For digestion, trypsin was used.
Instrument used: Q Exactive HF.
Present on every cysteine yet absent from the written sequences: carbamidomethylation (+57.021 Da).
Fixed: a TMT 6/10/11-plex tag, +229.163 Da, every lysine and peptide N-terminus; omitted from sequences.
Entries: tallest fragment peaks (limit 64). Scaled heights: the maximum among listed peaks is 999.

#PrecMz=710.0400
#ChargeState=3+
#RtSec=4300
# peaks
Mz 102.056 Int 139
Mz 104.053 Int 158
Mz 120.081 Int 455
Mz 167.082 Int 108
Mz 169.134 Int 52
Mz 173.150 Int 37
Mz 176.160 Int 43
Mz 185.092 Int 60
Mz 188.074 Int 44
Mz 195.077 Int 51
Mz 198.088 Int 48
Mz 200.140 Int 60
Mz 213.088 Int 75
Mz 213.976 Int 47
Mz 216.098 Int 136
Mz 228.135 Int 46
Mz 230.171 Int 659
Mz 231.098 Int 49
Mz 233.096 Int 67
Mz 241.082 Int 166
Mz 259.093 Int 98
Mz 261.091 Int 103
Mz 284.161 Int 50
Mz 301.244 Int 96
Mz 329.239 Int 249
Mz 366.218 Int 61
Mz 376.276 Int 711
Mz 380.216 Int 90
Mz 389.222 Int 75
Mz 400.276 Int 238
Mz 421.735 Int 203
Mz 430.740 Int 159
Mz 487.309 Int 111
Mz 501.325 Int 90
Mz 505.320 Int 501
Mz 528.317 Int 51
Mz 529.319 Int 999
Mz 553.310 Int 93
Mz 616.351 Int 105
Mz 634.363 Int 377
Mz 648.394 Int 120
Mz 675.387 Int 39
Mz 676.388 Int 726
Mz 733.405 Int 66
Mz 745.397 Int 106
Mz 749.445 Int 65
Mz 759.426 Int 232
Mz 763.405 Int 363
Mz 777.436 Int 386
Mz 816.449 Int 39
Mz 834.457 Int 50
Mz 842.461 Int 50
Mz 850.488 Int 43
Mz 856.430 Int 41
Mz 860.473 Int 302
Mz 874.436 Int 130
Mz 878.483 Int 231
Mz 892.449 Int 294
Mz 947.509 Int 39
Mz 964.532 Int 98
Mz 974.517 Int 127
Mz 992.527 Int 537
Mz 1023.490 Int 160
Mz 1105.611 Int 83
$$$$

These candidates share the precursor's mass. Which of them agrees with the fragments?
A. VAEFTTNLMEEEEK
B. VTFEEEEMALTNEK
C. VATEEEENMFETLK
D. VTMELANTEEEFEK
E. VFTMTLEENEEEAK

A
Per candidate, the matched b and y ions number 14 for A, 3 for B, 4 for C, 3 for D and 3 for E.

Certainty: 99%
Labelled peaks:
- imm E, 102.056
- imm M, 104.053
- imm F, 120.081
- int TN-H2O, 198.088
- int NL-CO, 200.140
- int TN, 216.098
- int NL, 228.135
- tag ion, 230.171
- int EE-CO, 231.098
- int ME-CO, 233.096
- int EE-H2O, 241.082
- int EE, 259.093
- int ME, 261.091
- a1, 301.244
- b1, 329.239
- y1, 376.276
- b2, 400.276
- y2-H2O, 487.309
- a3, 501.325
- y2, 505.320
- b3, 529.319
- y3-H2O, 616.351
- y3, 634.363
- a4, 648.394
- b4, 676.388
- y4-H2O, 745.397
- a5, 749.445
- b5-H2O, 759.426
- y4, 763.405
- b5, 777.436
- a6, 850.488
- b6-H2O, 860.473
- y5-H2O, 874.436
- b6, 878.483
- y5, 892.449
- a7, 964.532
- b7-H2O, 974.517
- b7, 992.527
- y6, 1023.490
- b8, 1105.611